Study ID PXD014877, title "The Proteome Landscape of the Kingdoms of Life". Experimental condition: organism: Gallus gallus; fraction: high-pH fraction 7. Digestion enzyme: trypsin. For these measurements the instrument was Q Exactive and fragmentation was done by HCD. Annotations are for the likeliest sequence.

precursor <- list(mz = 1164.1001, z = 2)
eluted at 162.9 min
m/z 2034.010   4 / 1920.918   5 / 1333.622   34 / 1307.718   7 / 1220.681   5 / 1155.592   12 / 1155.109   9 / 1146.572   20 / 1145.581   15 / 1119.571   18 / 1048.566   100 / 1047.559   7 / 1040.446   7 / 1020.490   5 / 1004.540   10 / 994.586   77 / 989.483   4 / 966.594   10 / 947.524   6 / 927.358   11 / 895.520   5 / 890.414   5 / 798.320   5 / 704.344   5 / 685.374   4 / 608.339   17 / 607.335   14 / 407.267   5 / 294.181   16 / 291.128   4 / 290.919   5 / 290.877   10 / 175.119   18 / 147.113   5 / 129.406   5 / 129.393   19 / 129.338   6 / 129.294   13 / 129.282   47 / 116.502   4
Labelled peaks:
y1 +K	147.113
y2 +F	294.181
y3 +I	407.267
y8	1020.490
y11 +PES	1333.622
b6	685.374
b8 +PL	895.520
b9 +V	994.586
b11 +PE	1220.681
b12 +S	1307.718
b17	1920.918
b18 +I	2034.010
a9	966.594
prec-H2O++	1155.109
prec-NH3++	1155.592
Best match: RPAFVNPLVPESPEEEEIFK
Match probability: 90%
Other candidates: n/a
Modifications: none
Calculated monoisotopic mass: 2326.1845 Da
Cleavages seen: 8 of 19
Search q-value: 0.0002
Observed mass: 2326.186 Da
Order not shown by the fragments: R1-N6, P7-L8, P10-E11, P13-E17